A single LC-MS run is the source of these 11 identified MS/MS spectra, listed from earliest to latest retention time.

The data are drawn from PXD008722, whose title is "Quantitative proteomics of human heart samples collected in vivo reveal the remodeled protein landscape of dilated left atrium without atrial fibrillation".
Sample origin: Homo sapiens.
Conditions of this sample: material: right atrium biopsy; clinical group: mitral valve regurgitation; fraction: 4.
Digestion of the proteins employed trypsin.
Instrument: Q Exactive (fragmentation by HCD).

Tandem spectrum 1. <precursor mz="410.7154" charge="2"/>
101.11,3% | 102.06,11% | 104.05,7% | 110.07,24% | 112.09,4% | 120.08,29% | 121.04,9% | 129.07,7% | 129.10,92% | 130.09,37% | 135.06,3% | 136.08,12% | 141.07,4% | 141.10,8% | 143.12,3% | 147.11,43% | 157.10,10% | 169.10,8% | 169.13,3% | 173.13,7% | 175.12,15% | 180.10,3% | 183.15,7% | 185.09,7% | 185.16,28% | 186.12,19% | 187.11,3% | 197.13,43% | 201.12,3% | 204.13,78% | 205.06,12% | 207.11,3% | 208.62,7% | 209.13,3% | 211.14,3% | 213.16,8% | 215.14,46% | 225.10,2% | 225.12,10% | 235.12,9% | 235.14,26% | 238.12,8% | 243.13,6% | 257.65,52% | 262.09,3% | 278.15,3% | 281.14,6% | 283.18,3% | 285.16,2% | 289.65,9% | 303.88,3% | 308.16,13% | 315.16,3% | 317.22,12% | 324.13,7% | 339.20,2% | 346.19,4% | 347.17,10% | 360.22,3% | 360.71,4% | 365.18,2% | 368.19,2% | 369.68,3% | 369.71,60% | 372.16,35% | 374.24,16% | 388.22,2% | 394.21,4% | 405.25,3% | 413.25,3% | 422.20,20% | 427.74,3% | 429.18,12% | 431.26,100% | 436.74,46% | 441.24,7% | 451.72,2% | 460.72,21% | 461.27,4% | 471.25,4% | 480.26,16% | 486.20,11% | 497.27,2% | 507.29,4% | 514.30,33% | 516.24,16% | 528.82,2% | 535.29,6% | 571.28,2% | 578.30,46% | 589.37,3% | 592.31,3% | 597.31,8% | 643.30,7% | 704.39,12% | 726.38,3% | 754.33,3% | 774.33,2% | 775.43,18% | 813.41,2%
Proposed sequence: ELM(ox)GGIGK
Probability: 0.99
Marked peaks: imm K = 101.11; a1 = 102.06; imm M = 104.05; y1-H2O = 129.10; y1-NH3 = 130.09; y1 = 147.11; y2-H2O = 186.12; y2-NH3 = 187.11; y2 = 204.13; a2 = 215.14; b2-H2O = 225.12; b2 = 243.13; y6-CH4SO++ = 257.65; internal M(ox)GG = 262.09; y6-NH3++ = 281.14; internal GGIG = 285.16; y6++ = 289.65; y3 = 317.22; y7++ = 346.19; b3-H2O = 372.16; y4 = 374.24; b4-H2O = 429.18; y5 = 431.26; b5-H2O = 486.20; y6-CH4SO = 514.30; y6 = 578.30

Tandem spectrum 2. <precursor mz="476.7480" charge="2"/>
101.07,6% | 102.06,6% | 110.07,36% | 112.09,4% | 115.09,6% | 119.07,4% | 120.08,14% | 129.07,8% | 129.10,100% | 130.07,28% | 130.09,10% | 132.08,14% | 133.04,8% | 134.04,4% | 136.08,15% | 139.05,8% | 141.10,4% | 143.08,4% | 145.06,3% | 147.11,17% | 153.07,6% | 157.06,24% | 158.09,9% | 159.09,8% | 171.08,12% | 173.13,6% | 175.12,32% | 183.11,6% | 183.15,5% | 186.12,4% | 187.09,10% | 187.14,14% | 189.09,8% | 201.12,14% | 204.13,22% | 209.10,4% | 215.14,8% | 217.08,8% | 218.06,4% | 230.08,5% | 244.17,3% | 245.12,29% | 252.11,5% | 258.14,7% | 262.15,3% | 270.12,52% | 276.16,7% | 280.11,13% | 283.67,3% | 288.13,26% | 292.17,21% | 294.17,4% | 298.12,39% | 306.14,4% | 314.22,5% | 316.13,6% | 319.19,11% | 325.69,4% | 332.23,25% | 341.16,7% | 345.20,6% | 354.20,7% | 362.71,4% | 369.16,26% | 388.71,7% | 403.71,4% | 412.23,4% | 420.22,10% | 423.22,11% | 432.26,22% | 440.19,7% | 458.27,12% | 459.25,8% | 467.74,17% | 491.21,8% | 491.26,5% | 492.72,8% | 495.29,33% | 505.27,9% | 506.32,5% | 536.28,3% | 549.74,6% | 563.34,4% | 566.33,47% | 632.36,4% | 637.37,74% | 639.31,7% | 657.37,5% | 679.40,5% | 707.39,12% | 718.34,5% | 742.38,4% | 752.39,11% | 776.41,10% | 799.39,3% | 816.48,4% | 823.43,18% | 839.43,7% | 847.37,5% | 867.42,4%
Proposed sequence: EWAAYKGK
Probability: 0.99
Marked peaks: a1 = 102.06; y1-H2O = 129.10; y1-NH3 = 130.09; imm Y = 136.08; y1 = 147.11; imm W = 159.09; y2-H2O = 186.12; y2 = 204.13; y5++ = 283.67; a2 = 288.13; b2-H2O = 298.12; internal AAY = 306.14; y3-H2O = 314.22; b2 = 316.13; y6++ = 319.19; y3 = 332.23; b3-H2O = 369.16; y7-NH3++ = 403.71; y7++ = 412.23; internal AYKG = 420.22; b4-H2O = 440.19; precursor-H2O++ = 467.74; y4 = 495.29; y5 = 566.33; y6 = 637.37

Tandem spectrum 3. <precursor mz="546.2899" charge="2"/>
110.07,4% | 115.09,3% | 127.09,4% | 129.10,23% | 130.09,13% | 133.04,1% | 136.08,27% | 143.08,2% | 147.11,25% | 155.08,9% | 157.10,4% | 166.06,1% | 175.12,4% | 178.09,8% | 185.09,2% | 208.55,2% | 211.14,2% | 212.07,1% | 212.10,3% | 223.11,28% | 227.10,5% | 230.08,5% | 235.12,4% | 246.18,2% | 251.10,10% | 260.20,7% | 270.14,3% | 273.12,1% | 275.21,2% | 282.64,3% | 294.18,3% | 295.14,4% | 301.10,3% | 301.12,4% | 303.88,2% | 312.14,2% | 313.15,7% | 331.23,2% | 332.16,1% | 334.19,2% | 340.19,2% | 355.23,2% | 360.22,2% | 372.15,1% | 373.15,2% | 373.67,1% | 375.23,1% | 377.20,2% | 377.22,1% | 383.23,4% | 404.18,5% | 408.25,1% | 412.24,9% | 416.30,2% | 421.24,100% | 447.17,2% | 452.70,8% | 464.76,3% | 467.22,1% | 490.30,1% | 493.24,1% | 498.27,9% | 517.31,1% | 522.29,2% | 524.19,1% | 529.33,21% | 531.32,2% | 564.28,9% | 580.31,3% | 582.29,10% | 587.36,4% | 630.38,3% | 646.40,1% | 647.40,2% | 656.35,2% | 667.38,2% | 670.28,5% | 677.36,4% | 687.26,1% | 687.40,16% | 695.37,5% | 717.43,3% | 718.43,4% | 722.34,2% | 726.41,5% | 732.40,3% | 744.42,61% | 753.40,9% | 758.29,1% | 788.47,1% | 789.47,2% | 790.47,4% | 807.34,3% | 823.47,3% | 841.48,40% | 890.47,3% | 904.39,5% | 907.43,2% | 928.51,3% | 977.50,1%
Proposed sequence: YSPGGTPTAIK
Probability: 0.99
Marked peaks: internal PG-CO = 127.09; y1-H2O = 129.10; y1-NH3 = 130.09; imm Y = 136.08; y1 = 147.11; internal PG = 155.08; internal SP-CO = 157.10; internal SP = 185.09; internal PGG = 212.10; a2 = 223.11; b2 = 251.10; y2 = 260.20; internal PTA = 270.14; internal PGGT = 313.15; y3 = 331.23; internal PTAI = 383.23; y9-H2O++ = 412.24; y9++ = 421.24; y10++ = 464.76; y5 = 529.33; y6 = 630.38; y7 = 687.40; y8-H2O = 726.41; y8 = 744.42; y9-H2O = 823.47; y9 = 841.48; y10 = 928.51

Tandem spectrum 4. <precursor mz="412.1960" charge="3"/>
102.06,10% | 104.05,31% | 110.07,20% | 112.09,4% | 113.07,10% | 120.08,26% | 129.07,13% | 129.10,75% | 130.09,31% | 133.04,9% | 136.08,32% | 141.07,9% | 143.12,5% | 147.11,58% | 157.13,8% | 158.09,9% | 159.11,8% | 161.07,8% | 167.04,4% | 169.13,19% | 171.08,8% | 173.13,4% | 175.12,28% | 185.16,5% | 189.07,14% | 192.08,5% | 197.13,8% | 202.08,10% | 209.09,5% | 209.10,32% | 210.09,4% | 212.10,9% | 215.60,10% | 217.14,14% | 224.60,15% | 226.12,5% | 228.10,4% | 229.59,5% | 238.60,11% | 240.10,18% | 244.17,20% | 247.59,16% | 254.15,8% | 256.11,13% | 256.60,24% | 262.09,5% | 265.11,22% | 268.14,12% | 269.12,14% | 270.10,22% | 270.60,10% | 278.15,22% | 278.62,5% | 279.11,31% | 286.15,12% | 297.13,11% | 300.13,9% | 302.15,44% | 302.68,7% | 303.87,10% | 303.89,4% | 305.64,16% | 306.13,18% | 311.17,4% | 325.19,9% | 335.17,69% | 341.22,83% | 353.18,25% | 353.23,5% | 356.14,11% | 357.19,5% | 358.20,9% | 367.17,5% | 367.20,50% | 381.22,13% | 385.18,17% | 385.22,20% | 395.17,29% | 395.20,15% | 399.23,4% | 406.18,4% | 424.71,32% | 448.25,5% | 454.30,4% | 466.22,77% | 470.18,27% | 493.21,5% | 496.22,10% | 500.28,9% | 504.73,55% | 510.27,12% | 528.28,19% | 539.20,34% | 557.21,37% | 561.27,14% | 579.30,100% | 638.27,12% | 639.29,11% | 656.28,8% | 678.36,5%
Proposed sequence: AHM(ox)NSVLMGMK
Probability: 0.99
Marked peaks: imm M = 104.05; imm H = 110.07; y1-H2O = 129.10; y1-NH3 = 130.09; y1 = 147.11; b2 = 209.10; b5-H2O++ = 270.10; b5-NH3++ = 270.60; y2 = 278.15; b5++ = 279.11; internal LMG = 302.15; y3 = 335.17; b3 = 356.14; b4-CH4SO = 406.18; y4 = 466.22; b4 = 470.18; b5-CH4SO = 493.21; b5-H2O = 539.20; b5 = 557.21; y5 = 579.30; b6-H2O = 638.27; b6 = 656.28; y6 = 678.36

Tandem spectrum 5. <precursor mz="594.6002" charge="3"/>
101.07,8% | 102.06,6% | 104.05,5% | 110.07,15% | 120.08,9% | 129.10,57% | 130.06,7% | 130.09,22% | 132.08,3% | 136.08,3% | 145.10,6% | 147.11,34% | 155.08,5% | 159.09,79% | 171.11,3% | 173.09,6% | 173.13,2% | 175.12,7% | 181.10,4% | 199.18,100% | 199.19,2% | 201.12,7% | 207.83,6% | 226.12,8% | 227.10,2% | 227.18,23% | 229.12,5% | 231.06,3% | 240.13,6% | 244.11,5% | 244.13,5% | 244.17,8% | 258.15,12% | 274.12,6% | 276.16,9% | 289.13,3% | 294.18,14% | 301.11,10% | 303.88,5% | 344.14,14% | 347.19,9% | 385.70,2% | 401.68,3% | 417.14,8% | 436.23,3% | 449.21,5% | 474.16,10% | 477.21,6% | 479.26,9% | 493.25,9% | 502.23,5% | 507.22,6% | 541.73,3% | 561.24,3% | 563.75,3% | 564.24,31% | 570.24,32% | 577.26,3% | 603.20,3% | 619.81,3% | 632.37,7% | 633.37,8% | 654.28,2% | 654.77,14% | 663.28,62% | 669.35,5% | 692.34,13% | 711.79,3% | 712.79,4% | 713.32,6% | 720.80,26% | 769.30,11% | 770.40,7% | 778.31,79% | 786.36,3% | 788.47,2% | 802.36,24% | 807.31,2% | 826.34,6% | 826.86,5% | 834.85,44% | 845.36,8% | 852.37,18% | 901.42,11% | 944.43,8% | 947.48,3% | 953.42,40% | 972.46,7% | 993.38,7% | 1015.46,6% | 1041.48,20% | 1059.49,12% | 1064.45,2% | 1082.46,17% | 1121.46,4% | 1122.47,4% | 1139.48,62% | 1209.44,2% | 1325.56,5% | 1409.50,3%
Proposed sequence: ILDDWGETC(cam)KGC(cam)AEK
Probability: 0.99
Marked peaks: imm E = 102.06; y1-H2O = 129.10; y1-NH3 = 130.09; y1 = 147.11; imm W = 159.09; a2 = 199.18; internal LD-CO = 201.12; b2 = 227.18; internal LD = 229.12; internal DD = 231.06; internal WG = 244.11; y2-H2O = 258.15; y2 = 276.16; internal C(cam)K = 289.13; internal LDD = 344.14; y3 = 347.19; internal DDW = 417.14; internal DDWG = 474.16; y8++ = 477.21; y4 = 507.22; y9++ = 541.73; y10-H2O++ = 561.24; y5 = 564.24; y10++ = 570.24; y11-H2O++ = 654.28; y11-NH3++ = 654.77; y11++ = 663.28; y6 = 692.34; y12-H2O++ = 711.79; y12++ = 720.80; y13-H2O++ = 769.30; y13++ = 778.31; y14-NH3++ = 826.34; y14++ = 834.85; y7 = 852.37; y8 = 953.42; y9-H2O = 1064.45; y9 = 1082.46; y10-H2O = 1121.46; y10-H2O iso1 = 1122.47; y10 = 1139.48; y11 = 1325.56

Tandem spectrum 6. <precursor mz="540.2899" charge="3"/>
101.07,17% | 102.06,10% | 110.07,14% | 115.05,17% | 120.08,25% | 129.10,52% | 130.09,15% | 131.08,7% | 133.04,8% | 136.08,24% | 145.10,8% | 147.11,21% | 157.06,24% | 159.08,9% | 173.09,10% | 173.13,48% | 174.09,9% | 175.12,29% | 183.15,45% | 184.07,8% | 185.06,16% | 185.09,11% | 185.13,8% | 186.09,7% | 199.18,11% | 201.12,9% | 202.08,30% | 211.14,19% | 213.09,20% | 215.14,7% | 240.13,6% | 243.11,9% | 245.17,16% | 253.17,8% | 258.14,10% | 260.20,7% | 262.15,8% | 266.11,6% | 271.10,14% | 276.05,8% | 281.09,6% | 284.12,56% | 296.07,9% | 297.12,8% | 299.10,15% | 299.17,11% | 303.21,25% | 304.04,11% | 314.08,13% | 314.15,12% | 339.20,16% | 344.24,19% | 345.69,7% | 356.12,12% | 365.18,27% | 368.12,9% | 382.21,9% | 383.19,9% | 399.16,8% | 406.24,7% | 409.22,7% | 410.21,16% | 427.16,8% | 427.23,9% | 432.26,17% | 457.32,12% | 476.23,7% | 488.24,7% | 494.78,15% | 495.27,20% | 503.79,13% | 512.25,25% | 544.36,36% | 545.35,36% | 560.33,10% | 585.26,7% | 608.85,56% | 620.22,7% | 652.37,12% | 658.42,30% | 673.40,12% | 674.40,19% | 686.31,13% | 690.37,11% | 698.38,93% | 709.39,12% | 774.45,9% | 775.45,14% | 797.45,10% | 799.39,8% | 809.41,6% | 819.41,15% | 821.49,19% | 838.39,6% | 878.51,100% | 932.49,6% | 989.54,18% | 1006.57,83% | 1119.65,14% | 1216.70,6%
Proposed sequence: SNGGSPIQGYIIEKR
Probability: 0.99
Marked peaks: imm Q = 101.07; imm E = 102.06; imm Y = 136.08; a2 = 174.09; y1 = 175.12; b2-H2O = 184.07; b2-NH3 = 185.06; b2 = 202.08; b4-NH3 = 299.10; internal IQG = 299.17; y2 = 303.21; internal PIQ = 339.20; y3 = 432.26; y8-H2O++ = 494.78; y8-NH3++ = 495.27; y8++ = 503.79; y9++ = 560.33; y10++ = 608.85; y11++ = 652.37; y5 = 658.42; y13++ = 709.39; y6 = 821.49; y7 = 878.51; y8-NH3 = 989.54; y8 = 1006.57; y9 = 1119.65; y10 = 1216.70

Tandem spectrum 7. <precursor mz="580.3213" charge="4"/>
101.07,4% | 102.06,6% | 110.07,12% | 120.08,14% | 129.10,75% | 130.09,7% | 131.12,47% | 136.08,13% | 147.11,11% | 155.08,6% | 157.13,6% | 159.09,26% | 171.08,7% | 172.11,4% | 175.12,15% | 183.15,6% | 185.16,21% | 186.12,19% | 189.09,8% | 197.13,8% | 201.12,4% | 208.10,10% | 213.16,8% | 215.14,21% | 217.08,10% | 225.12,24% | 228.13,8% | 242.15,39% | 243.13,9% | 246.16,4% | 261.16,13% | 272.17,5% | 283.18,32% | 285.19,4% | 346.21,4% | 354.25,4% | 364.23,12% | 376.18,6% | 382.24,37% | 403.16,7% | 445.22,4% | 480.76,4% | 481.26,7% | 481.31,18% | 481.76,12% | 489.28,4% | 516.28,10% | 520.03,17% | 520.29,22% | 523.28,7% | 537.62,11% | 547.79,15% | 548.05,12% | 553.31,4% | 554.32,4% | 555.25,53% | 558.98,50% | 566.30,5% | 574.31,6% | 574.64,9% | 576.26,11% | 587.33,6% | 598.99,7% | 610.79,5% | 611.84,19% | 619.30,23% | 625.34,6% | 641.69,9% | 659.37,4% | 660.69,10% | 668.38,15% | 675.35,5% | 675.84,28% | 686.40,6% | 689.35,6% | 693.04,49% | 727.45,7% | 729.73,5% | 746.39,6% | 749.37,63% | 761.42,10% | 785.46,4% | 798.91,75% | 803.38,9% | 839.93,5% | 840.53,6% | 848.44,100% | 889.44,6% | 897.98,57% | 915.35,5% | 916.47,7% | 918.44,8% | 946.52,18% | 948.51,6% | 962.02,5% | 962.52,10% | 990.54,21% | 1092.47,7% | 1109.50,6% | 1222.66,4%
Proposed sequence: IQPGKVVVFIKPTC(cam)PYC(cam)RR
Probability: 0.99
Marked peaks: imm Q = 101.07; imm F = 120.08; imm Y = 136.08; internal PG = 155.08; y1 = 175.12; internal GK = 186.12; b2-NH3 = 225.12; b2 = 242.15; internal PGK = 283.18; internal GKV = 285.19; internal VVF = 346.21; y5++ = 376.18; internal PGKV = 382.24; internal PGKVV = 481.31; y17++++ = 520.03; y17++++ iso1 = 520.29; y8++ = 555.25; y14+++ = 598.99; y9-NH3++ = 610.79; y9++ = 619.30; y15+++ = 641.69; y16+++ = 660.69; y10++ = 675.84; y17+++ = 693.04; y11++ = 749.37; y12++ = 798.91; y13-NH3++ = 839.93; y13++ = 848.44; y14++ = 897.98; y15++ = 962.02; y15++ iso1 = 962.52; y16++ = 990.54; y8-NH3 = 1092.47; y8 = 1109.50

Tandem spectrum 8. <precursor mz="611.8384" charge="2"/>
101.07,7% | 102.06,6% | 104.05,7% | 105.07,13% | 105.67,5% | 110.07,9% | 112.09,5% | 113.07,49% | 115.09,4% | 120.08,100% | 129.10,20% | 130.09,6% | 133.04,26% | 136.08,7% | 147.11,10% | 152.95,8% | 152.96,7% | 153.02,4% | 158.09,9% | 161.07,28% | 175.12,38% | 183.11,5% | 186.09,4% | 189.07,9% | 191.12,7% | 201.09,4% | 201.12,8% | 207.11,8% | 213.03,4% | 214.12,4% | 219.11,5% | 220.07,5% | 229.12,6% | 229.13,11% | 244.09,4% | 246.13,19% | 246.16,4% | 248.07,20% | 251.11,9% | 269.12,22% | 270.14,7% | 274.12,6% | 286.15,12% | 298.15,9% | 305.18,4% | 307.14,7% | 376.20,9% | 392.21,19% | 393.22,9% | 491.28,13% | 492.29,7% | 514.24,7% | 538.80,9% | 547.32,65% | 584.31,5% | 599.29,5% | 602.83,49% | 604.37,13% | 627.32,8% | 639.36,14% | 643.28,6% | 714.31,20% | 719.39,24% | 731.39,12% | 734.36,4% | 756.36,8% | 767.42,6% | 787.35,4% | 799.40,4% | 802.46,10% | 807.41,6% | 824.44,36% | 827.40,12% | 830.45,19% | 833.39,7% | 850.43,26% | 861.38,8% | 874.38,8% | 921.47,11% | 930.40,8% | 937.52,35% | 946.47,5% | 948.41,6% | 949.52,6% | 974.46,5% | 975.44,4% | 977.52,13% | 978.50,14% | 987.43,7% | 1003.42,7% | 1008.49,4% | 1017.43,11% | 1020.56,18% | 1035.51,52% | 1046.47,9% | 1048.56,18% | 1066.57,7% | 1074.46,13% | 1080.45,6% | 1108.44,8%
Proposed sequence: ERIGQFVFAR
Probability: 0.99
Marked peaks: imm Q = 101.07; a1 = 102.06; imm R-NH3 = 112.09; imm F = 120.08; y1-NH3 = 158.09; y1 = 175.12; y2-NH3 = 229.13; y2 = 246.16; b2-NH3 = 269.12; b2 = 286.15; y3-NH3 = 376.20; y3 = 393.22; y4 = 492.29; y9-NH3++ = 538.80; y9++ = 547.32; b5 = 584.31; precursor-H2O++ = 602.83; y5 = 639.36; b6 = 731.39; y6 = 767.42; a7 = 802.46; y7-NH3 = 807.41; y7 = 824.44; b7 = 830.45; y8 = 937.52; a8 = 949.52; b8 = 977.52; a9 = 1020.56; b9 = 1048.56
Likely interfering peptide: GMGGAMDLVSSAK, 2+, precursor 612.29. Ions: y1 = 147.11; b2 = 189.07; y3 = 305.18; y4 = 392.21; y5 = 491.28; y6 = 604.37; y7 = 719.39; y8 = 850.43; y9 = 921.47; y10 = 978.50; y11 = 1035.51

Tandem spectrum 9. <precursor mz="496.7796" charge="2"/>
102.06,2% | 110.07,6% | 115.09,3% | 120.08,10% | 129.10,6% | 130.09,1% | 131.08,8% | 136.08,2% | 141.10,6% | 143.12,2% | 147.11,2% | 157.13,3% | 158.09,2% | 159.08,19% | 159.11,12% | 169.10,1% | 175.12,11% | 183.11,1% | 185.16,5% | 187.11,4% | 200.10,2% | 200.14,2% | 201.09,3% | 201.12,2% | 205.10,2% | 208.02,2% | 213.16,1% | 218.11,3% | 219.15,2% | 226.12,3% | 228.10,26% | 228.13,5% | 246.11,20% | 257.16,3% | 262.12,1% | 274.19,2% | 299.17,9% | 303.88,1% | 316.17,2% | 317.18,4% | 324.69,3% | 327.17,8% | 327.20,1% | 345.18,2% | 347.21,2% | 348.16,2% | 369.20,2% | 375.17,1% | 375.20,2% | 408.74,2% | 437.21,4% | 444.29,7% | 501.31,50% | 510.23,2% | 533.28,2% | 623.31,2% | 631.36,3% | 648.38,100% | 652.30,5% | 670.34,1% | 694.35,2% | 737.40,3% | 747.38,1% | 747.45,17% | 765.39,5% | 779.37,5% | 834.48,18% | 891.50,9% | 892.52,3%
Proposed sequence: TGSVFGGLVR
Probability: 0.99
Marked peaks: imm F = 120.08; a2 = 131.08; y1-NH3 = 158.09; b2 = 159.08; internal SV-CO = 159.11; internal SV-H2O = 169.10; y1 = 175.12; internal LV-CO = 185.16; internal SV = 187.11; internal FG = 205.10; internal LV = 213.16; a3 = 218.11; b3-H2O = 228.10; internal GGL = 228.13; b3 = 246.11; y2-NH3 = 257.16; internal FGG = 262.12; y2 = 274.19; a4 = 317.18; y6++ = 324.69; b4-H2O = 327.17; internal GGLV = 327.20; b4 = 345.18; internal FGGL = 375.20; y8-H2O++ = 408.74; y4 = 444.29; y5 = 501.31; y6-NH3 = 631.36; y6 = 648.38; y7 = 747.45; y8 = 834.48; y9 = 891.50

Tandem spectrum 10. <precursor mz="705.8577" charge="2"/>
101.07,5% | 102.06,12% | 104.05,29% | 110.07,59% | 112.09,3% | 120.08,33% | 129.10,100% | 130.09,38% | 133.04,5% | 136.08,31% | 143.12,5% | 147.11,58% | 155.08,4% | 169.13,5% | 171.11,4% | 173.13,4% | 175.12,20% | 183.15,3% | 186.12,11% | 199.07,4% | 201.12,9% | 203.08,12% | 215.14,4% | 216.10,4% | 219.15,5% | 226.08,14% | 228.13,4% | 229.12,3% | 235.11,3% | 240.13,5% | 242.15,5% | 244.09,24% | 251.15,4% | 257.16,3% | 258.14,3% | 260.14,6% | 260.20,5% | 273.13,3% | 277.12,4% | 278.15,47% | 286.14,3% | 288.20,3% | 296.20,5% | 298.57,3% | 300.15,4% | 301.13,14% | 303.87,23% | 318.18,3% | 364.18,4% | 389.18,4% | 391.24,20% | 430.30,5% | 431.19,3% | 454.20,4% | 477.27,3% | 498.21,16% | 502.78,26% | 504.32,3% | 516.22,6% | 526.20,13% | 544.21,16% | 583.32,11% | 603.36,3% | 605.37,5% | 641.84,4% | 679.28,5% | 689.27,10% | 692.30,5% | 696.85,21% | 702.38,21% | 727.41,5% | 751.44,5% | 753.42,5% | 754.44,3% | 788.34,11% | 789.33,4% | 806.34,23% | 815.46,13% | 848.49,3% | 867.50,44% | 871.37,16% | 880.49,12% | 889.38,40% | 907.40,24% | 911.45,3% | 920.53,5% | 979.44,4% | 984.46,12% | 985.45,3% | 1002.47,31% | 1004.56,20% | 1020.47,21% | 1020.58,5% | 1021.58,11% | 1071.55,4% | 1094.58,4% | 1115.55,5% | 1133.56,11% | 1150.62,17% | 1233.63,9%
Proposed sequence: ENYHYVTILMK
Probability: 0.99
Marked peaks: a1 = 102.06; imm M = 104.05; imm H = 110.07; y1-H2O = 129.10; y1-NH3 = 130.09; imm Y = 136.08; y1 = 147.11; internal VT-CO = 173.13; internal VT = 201.12; internal TI = 215.14; a2 = 216.10; b2-H2O = 226.08; b2 = 244.09; y2-H2O = 260.14; internal YH-CO = 273.13; y2 = 278.15; internal YH = 301.13; internal YVT = 364.18; y3 = 391.24; b7++ = 454.20; internal YVTI = 477.27; y8++ = 502.78; y4 = 504.32; a4 = 516.22; b4-H2O = 526.20; b4 = 544.21; y5 = 605.37; b5-H2O = 689.27; precursor-H2O++ = 696.85; b6-H2O = 788.34; b6-NH3 = 789.33; b6 = 806.34; y7 = 867.50; b7-H2O = 889.38; b7 = 907.40; b8-H2O = 1002.47; y8 = 1004.56; b8 = 1020.47; b9-H2O = 1115.55; b9 = 1133.56

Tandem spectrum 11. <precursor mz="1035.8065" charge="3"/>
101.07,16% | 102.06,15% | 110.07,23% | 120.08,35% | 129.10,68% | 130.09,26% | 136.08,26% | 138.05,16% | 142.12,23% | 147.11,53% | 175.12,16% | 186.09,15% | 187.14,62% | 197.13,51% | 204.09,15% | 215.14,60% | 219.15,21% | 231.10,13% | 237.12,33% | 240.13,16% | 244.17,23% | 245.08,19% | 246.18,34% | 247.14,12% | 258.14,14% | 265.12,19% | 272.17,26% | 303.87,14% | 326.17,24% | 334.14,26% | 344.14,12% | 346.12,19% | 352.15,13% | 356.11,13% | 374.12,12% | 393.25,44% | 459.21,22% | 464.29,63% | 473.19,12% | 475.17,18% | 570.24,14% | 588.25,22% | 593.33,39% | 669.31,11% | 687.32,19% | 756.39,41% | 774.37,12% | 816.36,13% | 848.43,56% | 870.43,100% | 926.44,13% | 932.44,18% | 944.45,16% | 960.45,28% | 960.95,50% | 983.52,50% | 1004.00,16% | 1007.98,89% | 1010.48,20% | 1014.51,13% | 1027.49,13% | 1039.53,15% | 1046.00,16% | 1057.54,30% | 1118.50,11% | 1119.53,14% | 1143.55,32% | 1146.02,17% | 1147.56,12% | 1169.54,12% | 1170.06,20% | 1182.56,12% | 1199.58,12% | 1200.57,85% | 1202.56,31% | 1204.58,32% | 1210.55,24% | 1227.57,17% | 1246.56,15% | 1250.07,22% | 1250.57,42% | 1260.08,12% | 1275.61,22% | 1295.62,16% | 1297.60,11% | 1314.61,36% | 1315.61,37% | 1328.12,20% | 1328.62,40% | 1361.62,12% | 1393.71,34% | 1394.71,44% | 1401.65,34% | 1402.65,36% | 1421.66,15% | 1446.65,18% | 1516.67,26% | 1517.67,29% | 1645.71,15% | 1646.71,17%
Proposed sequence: LTEDEVEKLM(ox)AGQEDSNGC(cam)INYEAFVK
Probability: 0.99
Marked peaks: imm Q = 101.07; imm E = 102.06; imm F = 120.08; y1-H2O = 129.10; y1-NH3 = 130.09; imm Y = 136.08; y1 = 147.11; internal GQ = 186.09; a2 = 187.14; y3++ = 197.13; b2 = 215.14; internal FV-CO = 219.15; internal TE = 231.10; internal EK-H2O = 240.13; internal ED = 245.08; y2 = 246.18; internal FV = 247.14; internal EK = 258.14; b3-H2O = 326.17; internal DEV = 344.14; internal TED = 346.12; internal EDE-H2O = 356.11; internal EDE = 374.12; y3 = 393.25; b4 = 459.21; y4 = 464.29; internal EDEV = 473.19; internal TEDE = 475.17; b5-H2O = 570.24; b5 = 588.25; y5 = 593.33; b6-H2O = 669.31; b6 = 687.32; y6 = 756.39; b7 = 816.36; y7 = 870.43; b8-H2O = 926.44; b8 = 944.45; y8 = 983.52; b9-H2O = 1039.53; b9 = 1057.54; y9 = 1143.55; y10-H2O = 1182.56; y10 = 1200.57; b10 = 1204.58; y22-H2O++ = 1250.57; b11 = 1275.61; y11-NH3 = 1297.60; y11 = 1314.61; b12-NH3 = 1315.61; y12 = 1401.65; y12 iso1 = 1402.65; y13 = 1516.67; y13 iso1 = 1517.67; y14 = 1645.71; y14 iso1 = 1646.71